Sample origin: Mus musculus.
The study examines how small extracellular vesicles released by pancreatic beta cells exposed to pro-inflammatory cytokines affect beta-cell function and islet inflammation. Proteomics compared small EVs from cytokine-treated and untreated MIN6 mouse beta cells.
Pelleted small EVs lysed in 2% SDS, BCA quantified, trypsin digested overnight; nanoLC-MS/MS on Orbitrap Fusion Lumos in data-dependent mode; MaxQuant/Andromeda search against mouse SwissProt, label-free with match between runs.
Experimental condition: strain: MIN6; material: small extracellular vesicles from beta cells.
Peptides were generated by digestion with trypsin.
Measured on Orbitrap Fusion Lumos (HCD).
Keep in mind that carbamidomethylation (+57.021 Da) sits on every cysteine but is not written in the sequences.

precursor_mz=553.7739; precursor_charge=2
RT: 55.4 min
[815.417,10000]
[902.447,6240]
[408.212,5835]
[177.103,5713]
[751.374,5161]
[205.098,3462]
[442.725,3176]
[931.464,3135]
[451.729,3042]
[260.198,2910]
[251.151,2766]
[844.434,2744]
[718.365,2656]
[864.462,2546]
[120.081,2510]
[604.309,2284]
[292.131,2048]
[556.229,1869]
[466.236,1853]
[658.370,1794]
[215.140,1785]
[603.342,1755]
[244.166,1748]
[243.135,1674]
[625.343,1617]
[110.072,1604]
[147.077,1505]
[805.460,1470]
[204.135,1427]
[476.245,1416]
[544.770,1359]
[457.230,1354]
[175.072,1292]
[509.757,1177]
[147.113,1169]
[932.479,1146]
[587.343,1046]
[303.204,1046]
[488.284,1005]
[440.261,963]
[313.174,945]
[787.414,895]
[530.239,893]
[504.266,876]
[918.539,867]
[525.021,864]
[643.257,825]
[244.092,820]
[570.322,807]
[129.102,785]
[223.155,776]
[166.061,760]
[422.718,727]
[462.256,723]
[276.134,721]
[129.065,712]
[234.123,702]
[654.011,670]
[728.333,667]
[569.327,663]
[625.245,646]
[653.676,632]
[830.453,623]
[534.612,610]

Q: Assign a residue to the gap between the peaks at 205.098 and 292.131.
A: Spacing 87.033 -> serine (S), residue mass 87.032.

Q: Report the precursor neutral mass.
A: In daltons, 1105.533, from (m/z − 1.00728) × 2.

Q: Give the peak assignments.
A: y1 +K = 147.113, y2 +L = 260.198, y4 +ED = 504.266, y5 +V = 603.342, y6 +D = 718.365, y7 +P = 815.417, y7^2+ = 408.212, y8 +S = 902.447, y8^2+ = 451.729, b2 +GF = 205.098, b3 +S = 292.131, y1-18 = 129.102, y8-18^2+ = 442.725, a2 = 177.103, prec-18^2+ = 544.770, int. VEDL = 457.230, int. PDVED = 556.229, imm. F = 120.081

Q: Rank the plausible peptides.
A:
* GFSPDVEDLK	99%

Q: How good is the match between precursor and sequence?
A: The m/z calculates to 553.7719, so the error is +3.7 ppm.

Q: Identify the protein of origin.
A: Complement C3 (C3, Q2UVX4, Bos taurus), residues 1409 to 1418.